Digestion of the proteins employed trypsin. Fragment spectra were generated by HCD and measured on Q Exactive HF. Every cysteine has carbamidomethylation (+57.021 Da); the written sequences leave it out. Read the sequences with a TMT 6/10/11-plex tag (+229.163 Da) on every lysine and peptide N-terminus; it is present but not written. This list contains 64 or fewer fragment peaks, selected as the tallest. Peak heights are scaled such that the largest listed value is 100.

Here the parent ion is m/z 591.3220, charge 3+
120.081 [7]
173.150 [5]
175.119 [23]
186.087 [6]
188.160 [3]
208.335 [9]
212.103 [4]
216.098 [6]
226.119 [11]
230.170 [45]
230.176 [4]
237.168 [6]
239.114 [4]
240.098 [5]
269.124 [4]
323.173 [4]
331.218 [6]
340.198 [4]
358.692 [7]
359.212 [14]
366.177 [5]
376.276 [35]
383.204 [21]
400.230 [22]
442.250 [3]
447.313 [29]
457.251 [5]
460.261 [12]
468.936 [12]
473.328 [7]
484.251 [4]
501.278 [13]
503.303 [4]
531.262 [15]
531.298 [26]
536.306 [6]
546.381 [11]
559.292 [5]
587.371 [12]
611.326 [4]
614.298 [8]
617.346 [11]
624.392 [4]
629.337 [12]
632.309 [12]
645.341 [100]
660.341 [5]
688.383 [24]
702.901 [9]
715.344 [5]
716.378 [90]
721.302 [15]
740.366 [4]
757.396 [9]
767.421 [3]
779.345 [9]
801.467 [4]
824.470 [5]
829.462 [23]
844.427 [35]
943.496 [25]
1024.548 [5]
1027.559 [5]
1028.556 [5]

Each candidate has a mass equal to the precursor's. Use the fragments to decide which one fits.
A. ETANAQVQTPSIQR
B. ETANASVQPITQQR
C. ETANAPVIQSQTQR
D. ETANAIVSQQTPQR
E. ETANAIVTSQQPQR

Best fit: D

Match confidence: very high
Annotated peaks:
* 645.34 = b4
* 716.38 = b5
* 230.17 = whole tag
* 844.43 = y7
* 531.30 = b3
* 943.50 = y8
* 688.38 = a5
* 175.12 = y1
* 829.46 = b6
* 400.23 = y3
* 383.20 = y3-NH3
* 359.21 = b1
* 501.28 = y4
* 460.26 = b2
* 629.34 = y5
* 226.12 = int PQ
* 617.35 = a4
* 757.40 = y6
* 331.22 = a1
* 186.09 = int AN
* 216.10 = int SQ
* 801.47 = a6
* 740.37 = y6-NH3
* 503.30 = a3
* 484.25 = y4-NH3
* 611.33 = y5-H2O
* 442.25 = b2-H2O
Probably co-isolated: EGDTM(+15.99)MGQQVAK (3+), giving y1 376.28, y2 447.31, b3 531.26, y3 546.38, b4 632.31, b5 779.35